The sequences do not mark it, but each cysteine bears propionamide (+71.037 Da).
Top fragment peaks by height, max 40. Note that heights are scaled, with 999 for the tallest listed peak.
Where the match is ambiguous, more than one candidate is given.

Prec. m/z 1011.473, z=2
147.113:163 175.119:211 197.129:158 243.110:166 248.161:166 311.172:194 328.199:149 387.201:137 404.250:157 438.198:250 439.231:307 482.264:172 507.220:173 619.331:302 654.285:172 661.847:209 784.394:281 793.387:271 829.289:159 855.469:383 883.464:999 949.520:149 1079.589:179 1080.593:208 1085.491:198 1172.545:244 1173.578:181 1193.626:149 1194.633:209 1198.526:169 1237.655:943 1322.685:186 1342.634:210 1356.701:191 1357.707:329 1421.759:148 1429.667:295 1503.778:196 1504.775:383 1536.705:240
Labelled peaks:
147.113: y(1)+
482.264: y(4)+
1085.491: y(9)+
1172.545: y(10)+
1342.634: y(12)+
1429.667: y(13)+
Possible peptides: {"SSGTFLSGLSDCTNVTFSK": "good, 90%"}
Modified residues: only the fixed ones | Calculated mass: 2020.9412 Da | Bonds covered: 6 of 18 | Protein match: RRP12-like protein (RRP12, Q5JTH9) | Organism: Homo sapiens

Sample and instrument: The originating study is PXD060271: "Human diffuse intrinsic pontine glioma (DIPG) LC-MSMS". This one is from Homo sapiens. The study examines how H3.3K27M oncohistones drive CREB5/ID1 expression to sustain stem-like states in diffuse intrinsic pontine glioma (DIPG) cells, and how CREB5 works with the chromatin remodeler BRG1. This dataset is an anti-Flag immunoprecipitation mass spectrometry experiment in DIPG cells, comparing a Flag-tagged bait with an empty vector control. The sample was digested using trypsin. Which instrument and fragmentation? Q Exactive HF and HCD.